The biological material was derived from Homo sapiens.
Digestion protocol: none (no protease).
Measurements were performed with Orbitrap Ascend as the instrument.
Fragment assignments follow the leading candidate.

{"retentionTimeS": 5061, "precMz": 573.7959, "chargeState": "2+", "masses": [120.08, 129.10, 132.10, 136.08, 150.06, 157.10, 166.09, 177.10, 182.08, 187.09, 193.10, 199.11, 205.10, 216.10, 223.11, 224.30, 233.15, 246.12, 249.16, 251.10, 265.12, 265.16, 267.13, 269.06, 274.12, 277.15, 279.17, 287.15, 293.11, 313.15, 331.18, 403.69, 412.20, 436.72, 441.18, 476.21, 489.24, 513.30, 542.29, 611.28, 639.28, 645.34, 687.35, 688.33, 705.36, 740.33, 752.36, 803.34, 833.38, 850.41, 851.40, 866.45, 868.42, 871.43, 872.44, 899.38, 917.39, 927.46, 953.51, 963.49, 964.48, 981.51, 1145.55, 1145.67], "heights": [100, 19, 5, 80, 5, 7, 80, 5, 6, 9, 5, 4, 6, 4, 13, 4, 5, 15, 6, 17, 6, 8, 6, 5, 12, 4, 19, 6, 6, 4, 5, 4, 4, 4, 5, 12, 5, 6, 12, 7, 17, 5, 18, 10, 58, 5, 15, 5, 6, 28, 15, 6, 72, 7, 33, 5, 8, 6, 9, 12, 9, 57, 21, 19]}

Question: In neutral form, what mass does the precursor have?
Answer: 1145.577 Da. Working: subtract the proton mass 1.00728 from the m/z, then multiply by 2.

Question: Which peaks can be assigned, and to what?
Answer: 166.09: y1, 279.17: y2, 542.29: b5, 705.36: b6, 868.42: b7, 981.51: b8, 687.35: b6-H2O, 688.33: b6-NH3, 850.41: b7-H2O, 851.40: b7-NH3, 963.49: b8-H2O, 964.48: b8-NH3, 953.51: a8, 199.11: int TP, 216.10: int TN, 249.16: int YL-CO, 277.15: int YL, 313.15: int PTN, 441.18: int NYY, 476.21: int PTNY, 639.28: int PTNYY, 752.36: int PTNYYL, 120.08: imm F, 136.08: imm Y

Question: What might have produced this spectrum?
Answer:
1. KTPTNYYLF	0.98

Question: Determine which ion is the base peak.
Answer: The peak at m/z 120.08 is assigned to imm F, which represents the immonium ion of phenylalanine.

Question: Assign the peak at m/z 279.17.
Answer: m/z 279.17: y2, the last 2 residues (LF), charge 1+.

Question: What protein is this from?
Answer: Neuromedin-U receptor 2 (NMUR2, Q9GZQ4), residues 77 to 85.